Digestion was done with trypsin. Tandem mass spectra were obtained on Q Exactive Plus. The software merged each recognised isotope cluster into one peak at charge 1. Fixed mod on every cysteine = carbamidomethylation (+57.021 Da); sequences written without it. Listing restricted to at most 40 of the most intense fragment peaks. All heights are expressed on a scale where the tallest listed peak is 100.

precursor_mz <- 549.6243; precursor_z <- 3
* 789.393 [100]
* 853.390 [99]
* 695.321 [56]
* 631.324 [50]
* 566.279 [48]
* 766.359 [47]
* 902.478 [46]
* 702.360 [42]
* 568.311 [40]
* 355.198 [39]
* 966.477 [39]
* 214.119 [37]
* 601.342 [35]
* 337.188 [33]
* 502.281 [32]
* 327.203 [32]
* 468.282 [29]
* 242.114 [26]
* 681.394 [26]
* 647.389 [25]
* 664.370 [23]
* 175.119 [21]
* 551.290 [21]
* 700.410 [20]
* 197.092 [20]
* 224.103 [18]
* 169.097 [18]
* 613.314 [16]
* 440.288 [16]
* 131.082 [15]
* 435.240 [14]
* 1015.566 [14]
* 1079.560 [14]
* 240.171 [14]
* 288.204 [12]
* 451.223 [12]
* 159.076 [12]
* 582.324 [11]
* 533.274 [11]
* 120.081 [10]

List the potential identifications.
{"VNPGSIILSAEMM[+15.9949]LR": "95%"}

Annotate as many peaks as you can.
175.119  y1
288.204  y2
435.240  y3
566.279  y4
695.321  y5
766.359  y6
853.390  y7
966.477  y8
1079.560  y9
214.119  b2
568.311  b6
681.394  b7
502.281  y4-CH4SO
631.324  y5-CH4SO
702.360  y6-CH4SO
789.393  y7-CH4SO
902.478  y8-CH4SO
1015.566  y9-CH4SO
197.092  b2-NH3
664.370  b7-NH3
131.082  internal-SA-CO
159.076  internal-SA
224.103  internal-PGS-H2O
242.114  internal-PGS
355.198  internal-PGSI
468.282  internal-PGSII

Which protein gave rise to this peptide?
Isocitrate dehydrogenase [NADP] (WP5S18C02_19170, A0A6S5JJM7), residues 351 to 365 (shared; other genes: 6).

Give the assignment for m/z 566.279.
Peak m/z 566.279 -> y4: the last 4 residues (MMLR), charge 1+.

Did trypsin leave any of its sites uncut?
The peptide contains none.